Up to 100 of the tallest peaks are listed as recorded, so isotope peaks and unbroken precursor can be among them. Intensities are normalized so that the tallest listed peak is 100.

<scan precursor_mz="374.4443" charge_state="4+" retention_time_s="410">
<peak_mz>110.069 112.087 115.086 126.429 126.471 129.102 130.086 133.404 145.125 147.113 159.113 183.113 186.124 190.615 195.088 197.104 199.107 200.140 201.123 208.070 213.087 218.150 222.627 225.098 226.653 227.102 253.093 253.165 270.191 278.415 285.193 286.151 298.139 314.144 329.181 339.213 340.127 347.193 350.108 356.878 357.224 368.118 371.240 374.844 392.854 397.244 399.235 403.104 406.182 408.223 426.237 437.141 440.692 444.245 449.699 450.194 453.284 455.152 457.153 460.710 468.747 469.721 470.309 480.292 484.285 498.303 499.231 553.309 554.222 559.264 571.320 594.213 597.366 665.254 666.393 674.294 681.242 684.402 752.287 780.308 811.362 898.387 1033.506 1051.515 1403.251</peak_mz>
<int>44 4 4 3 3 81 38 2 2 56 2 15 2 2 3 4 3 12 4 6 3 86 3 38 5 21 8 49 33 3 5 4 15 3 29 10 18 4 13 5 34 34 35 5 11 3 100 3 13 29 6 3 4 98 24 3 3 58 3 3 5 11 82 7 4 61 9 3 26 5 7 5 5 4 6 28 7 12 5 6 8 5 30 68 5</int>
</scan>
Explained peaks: 110.069 H immonium, 112.087 R-NH3 immonium, 129.102 y1-H2O, 130.086 y1-NH3, 147.113 y1, 197.104 int. SH-CO, 199.107 int. PE-CO, 200.140 y2-H2O, 201.123 y2-NH3, 213.087 int. DP, 218.150 y2, 222.627 y4++, 225.098 int. SH, 227.102 int. PE, 253.093 int. HD, 253.165 b2-NH3, 270.191 b2, 286.151 int. RE, 298.139 int. PEA, 329.181 y3-H2O, 340.127 int. SHD, 347.193 y3, 368.118 int. HDD, 371.240 a3, 399.235 b3, 406.182 y7++, 426.237 y4-H2O, 440.692 y8-H2O++, 444.245 y4, 449.699 y8++, 455.152 int. SHDD, 457.153 int. DDPE, 468.747 b8++, 470.309 a4, 480.292 b4-H2O, 484.285 int. REVV, 498.303 b4, 499.231 y9++, 597.366 b5, 666.393 b6-H2O, 674.294 y6, 684.402 b6, 811.362 y7, 898.387 y8, 1033.506 b9-H2O, 1051.515 b9
Call: LREVVSHDDPEAK
Posterior probability: 99%
Mods: none
Theoretical neutral mass: 1493.7474 Da
Mass error: +0.4 ppm
Share of listed intensity explained: 82%
Bond coverage: 11 of 12
Neutral mass: 1493.748 Da
Residues whose order the peaks leave open: L1-R2

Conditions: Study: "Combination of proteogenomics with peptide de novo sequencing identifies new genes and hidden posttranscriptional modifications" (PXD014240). The sample under study is from Sordaria macrospora. Experimental condition: strain: R19027 (wild type); genotype: wild type; genome: PRJNA391581; material: mycelium; time: 7 days; medium: BMM liquid medium; method: trypsin digestion, pH 8. The protease here was trypsin.